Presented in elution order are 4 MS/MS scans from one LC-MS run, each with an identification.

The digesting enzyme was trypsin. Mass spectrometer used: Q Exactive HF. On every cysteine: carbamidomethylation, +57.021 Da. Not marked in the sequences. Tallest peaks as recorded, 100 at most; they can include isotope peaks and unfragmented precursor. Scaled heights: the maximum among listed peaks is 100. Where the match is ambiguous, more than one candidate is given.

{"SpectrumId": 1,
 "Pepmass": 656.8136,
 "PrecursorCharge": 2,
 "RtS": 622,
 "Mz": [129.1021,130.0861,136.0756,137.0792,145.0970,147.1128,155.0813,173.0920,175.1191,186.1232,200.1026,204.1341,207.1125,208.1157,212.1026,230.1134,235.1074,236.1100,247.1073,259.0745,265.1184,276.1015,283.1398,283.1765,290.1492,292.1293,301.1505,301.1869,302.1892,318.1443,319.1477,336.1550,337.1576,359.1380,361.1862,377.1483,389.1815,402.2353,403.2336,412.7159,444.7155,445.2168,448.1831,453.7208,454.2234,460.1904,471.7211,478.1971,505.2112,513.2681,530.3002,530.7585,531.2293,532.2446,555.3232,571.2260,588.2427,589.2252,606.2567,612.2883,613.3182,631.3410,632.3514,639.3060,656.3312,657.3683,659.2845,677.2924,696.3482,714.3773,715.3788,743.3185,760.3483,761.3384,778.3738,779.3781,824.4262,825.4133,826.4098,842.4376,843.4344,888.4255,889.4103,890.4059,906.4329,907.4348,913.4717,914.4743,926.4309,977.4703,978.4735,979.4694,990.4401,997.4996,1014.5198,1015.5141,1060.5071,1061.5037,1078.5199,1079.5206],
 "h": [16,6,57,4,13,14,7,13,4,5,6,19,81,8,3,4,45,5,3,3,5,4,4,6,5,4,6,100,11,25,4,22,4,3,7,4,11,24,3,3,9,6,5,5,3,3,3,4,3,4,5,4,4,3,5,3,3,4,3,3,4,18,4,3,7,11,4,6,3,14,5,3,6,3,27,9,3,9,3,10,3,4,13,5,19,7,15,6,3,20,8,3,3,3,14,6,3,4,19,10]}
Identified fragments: 147.1128 y1 +K, 204.1341 y2 +G, 301.1869 y3 +P, 402.2353 y4 +T, 631.3410 y6 +TQ, 778.3738 y7 +M[Oxidation], 906.4329 y8 +Q, 453.7208 y8^2+, 977.4703 y9 +A, 1078.5199 y10 +T, 235.1074 b2 +AY, 336.1550 b3 +T, 129.1021 y1-18, 130.0861 y1-17, 186.1232 y2-18, 283.1765 y3-18, 513.2681 y5-17, 714.3773 y7-64, 842.4376 y8-64, 888.4255 y8-18, 889.4103 y8-17, 444.7155 y8-18^2+, 913.4717 y9-64, 1014.5198 y10-64, 1060.5071 y10-18, 530.7585 y10-18^2+, 612.2883 y11-18^2+, 318.1443 b3-18, 389.1815 b4-18, 207.1125 a2, 145.0970 internal-TA-28, 155.0813 internal-PG, 173.0920 internal-TA, 200.1026 internal-AQ, 212.1026 internal-TQ-18, 230.1134 internal-TQ, 247.1073 internal-YT-18, 265.1184 internal-YT, 276.1015 internal-QM[Oxidation], 283.1398 internal-TAQ-18, 301.1505 internal-TAQ, 359.1380 internal-QM[Oxidation]T-18, 377.1483 internal-QM[Oxidation]T, 448.1831 internal-TAQM[Oxidation], 478.1971 internal-M[Oxidation]TQT, 136.0756 Imm-Y, 137.0792 Imm-Y iso1, 208.1157 a2 iso1, 236.1100 b2 iso1, 302.1892 y3 iso1, 319.1477 b3-18 iso1, 337.1576 b3 iso1, 445.2168 y8-18^2+ iso1, 454.2234 y8^2+ iso1, 715.3788 y7-64 iso1, 779.3781 y7 iso1, 843.4344 y8-64 iso1, 890.4059 y8-17 iso1, 907.4348 y8 iso1, 914.4743 y9-64 iso1, 978.4735 y9 iso1, 979.4694 y9 iso2, 1015.5141 y10-64 iso1, 1079.5206 y10 iso1
Sequence: AYTAQM[Oxidation]TQTPGK
Confidence: 99%
Calculated monoisotopic mass: 1311.6129 Da
Precursor error: -0.2 ppm
Bond coverage: 9 of 11
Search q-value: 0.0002

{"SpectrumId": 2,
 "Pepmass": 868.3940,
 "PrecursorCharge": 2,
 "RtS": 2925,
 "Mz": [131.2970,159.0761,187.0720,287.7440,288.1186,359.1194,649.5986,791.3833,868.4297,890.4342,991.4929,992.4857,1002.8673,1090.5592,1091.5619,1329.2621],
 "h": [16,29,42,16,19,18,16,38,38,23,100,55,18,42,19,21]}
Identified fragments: 791.3833 y7, 890.4342 y8 +V, 991.4929 y9 +T, 1090.5592 y10 +V, 187.0720 b2 +DA, 288.1186 b3 +T, 159.0761 a2, 359.1194 internal-DDQ, 1091.5619 y10 iso1
Sequence: DATDDQVTVDCANAIK
Confidence: 90%
Calculated monoisotopic mass: 1734.7730 Da
Precursor error: +0.2 ppm
Bond coverage: 6 of 15
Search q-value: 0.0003

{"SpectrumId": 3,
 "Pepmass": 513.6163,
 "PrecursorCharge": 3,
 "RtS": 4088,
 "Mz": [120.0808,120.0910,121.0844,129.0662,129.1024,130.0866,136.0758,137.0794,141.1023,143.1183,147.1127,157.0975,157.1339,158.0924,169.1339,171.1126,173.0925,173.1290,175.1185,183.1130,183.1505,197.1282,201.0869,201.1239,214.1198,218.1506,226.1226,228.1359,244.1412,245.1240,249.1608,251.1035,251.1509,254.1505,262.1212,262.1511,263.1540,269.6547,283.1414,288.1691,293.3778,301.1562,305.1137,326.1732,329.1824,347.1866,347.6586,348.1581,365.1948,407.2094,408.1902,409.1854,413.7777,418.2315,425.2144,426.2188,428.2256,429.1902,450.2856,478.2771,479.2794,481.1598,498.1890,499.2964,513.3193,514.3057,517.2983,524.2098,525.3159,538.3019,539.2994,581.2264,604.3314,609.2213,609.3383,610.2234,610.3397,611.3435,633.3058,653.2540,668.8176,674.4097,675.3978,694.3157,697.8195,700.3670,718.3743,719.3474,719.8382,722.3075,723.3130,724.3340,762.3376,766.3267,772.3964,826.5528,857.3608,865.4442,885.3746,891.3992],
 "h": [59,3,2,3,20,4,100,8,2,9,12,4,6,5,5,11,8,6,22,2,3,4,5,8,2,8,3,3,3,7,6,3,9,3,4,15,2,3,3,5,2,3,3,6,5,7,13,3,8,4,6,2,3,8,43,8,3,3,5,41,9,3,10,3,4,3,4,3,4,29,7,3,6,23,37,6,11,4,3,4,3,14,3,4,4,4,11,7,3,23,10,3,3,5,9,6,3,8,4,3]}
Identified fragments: 147.1127 y1 +K, 218.1506 y2 +A, 418.2315 y4 +AE, 517.2983 y5 +V, 604.3314 y6 +S, 718.3743 y7 +N, 865.4442 y8 +F, 251.1509 b2 +HL, 365.1948 b3 +N, 478.2771 b4 +L, 288.1691 b5^2+ +P, 129.1024 y1-18, 130.0866 y1-17, 201.1239 y2-17, 329.1824 y3-18, 700.3670 y7-18, 450.2856 a4, 120.0808 Imm-F, 121.0844 Imm-F iso1, 479.2794 b4 iso1
Sequence: HLNLPVFNSVAEAK
Confidence: 99%
Calculated monoisotopic mass: 1537.8253 Da
Precursor error: +1.2 ppm
Bond coverage: 11 of 13
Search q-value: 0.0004

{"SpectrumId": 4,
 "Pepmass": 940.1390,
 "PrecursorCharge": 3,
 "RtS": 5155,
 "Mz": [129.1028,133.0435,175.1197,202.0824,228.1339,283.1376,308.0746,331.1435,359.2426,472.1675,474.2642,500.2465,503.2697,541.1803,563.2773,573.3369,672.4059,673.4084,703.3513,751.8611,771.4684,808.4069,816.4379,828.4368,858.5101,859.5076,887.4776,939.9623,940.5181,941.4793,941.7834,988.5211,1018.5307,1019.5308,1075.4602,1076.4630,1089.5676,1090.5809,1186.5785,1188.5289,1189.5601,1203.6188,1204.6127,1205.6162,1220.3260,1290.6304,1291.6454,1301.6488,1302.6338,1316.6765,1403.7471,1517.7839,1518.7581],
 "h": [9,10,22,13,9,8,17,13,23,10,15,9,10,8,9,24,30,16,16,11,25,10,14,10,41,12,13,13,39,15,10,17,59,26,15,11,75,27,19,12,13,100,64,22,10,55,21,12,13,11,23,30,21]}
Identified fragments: 175.1197 y1 +R, 359.2426 y3 +AI, 474.2642 y4 +D, 573.3369 y5 +V, 672.4059 y6 +V, 771.4684 y7 +V, 858.5101 y8 +S, 1018.5307 y9 +C, 1089.5676 y10 +A, 1203.6188 y11 +N, 1316.6765 y12 +I, 1517.7839 y14 +SN, 1301.6488 b13, 751.8611 b15^2+ +SN, 808.4069 b16^2+ +I, 1186.5785 y11-17, 202.0824 internal-SN, 228.1339 internal-NI, 133.0435 Imm-C(cam), 673.4084 y6 iso1, 859.5076 y8 iso1, 1019.5308 y9 iso1, 1204.6127 y11 iso1, 1205.6162 y11 iso2
Sequence: EGTDTSQGKGQLVSNINACSVVVDAIR
Confidence: 90%
Calculated monoisotopic mass: 2817.3927 Da
Precursor error: +0.9 ppm
Bond coverage: 12 of 26
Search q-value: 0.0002
Probable co-eluting peptide: AVCM[Oxidation]LSNTTAIAEAWAR, 2+, precursor 940.95. Ions: 331.1435 b3, 703.3513 y6, 816.4379 y7, 887.4776 y8, 988.5211 y9